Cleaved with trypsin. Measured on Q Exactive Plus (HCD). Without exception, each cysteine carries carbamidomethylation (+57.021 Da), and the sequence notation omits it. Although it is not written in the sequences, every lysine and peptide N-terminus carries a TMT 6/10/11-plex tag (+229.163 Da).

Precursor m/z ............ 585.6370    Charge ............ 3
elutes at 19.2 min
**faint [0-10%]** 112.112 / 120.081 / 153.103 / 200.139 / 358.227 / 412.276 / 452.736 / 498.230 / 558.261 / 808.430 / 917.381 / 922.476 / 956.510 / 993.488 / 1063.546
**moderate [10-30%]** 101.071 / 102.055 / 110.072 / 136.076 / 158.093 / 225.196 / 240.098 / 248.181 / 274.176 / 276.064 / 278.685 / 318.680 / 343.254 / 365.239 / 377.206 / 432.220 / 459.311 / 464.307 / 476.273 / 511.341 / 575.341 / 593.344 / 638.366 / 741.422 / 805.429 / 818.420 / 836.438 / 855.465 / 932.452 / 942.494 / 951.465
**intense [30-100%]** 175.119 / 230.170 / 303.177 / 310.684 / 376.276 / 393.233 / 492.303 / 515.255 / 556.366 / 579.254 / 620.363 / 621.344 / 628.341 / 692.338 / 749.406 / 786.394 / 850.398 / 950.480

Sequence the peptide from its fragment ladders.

The 3+ precursor at m/z 585.6370 corresponds to a neutral mass of 1753.889 Da.

y series, read from the C-terminus, beginning at water plus a proton (19.018):
y1 175.119: +156.101 = R
y2 303.177: +128.058 = Q
y3 432.220: +129.043 = E
y4 579.254: +147.034 = M(+15.99)
y5 692.338: +113.084 = L/I
y6 805.429: +113.091 = L/I
From the end of the y ladder to the whole peptide (MH+): 949.47 = a gap that this step does not resolve

b fragments, read from the N-terminus, starting with one proton (1.007):
b1 393.233: +392.226 = Y with the terminal +229.16
b2 492.303: +99.070 = V
b3 621.344: +129.041 = E
b4 749.406: +128.062 = Q
b5 836.438: +87.032 = S
b6 950.480: +114.042 = N
b7 1063.546: +113.066 = L/I

The spectrum is assigned to YVEQSNLLM(+15.99)EQR, calculated mass 1753.887 Da. Telling L from I takes more than these masses.

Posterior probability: 99%
Ions assigned: {"b3": 621.344, "b2": 492.303, "y4-CH4SO": 515.255, "y5-CH4SO": 628.341, "tag ion": 230.170, "b1": 393.233, "y2": 303.177, "y4": 579.254, "b6": 950.480, "y1": 175.119, "y5": 692.338, "b4": 749.406, "y3": 432.220, "Q immonium": 101.071, "y6-CH4SO": 741.422, "b5": 836.438, "Y immonium": 136.076, "E immonium": 102.055, "y8-CH4SO": 942.494, "a3": 593.344, "a1": 365.239, "b5-H2O": 818.420, "y7-CH4SO": 855.465, "y6": 805.429, "a2": 464.307, "y1-NH3": 158.093, "b7": 1063.546}